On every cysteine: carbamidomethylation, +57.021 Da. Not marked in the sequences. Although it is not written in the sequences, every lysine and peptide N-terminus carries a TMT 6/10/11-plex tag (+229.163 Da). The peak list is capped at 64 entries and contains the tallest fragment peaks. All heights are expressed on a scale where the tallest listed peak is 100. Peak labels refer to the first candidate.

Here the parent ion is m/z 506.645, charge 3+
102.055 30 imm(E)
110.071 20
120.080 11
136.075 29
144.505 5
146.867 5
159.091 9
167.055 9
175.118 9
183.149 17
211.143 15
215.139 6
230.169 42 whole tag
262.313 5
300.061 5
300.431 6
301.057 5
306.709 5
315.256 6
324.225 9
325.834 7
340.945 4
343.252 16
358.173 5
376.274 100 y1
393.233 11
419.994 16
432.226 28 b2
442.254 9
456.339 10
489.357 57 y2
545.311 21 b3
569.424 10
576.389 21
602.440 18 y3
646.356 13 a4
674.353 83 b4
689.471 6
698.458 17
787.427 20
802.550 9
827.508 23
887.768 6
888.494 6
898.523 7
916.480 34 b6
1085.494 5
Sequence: SDLEIELLK, 99%
PTMs: only the fixed ones; Calculated mass: 1516.9118 Da; Explained intensity: 53%; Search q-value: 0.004; Protein match: Family with sequence similarity 107 member B (FAM107B, A0A8V0XQT8); Protein positions: 283-291; Species: Gallus gallus

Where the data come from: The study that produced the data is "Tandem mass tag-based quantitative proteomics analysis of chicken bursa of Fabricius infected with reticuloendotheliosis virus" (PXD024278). The sample under study is from Gallus gallus. The sample: strain: specific-pathogen-free chicken; material: bursa of Fabricius; fraction: 8. The proteins were cleaved with trypsin. MS instrument: Q Exactive Plus | fragmentation: HCD.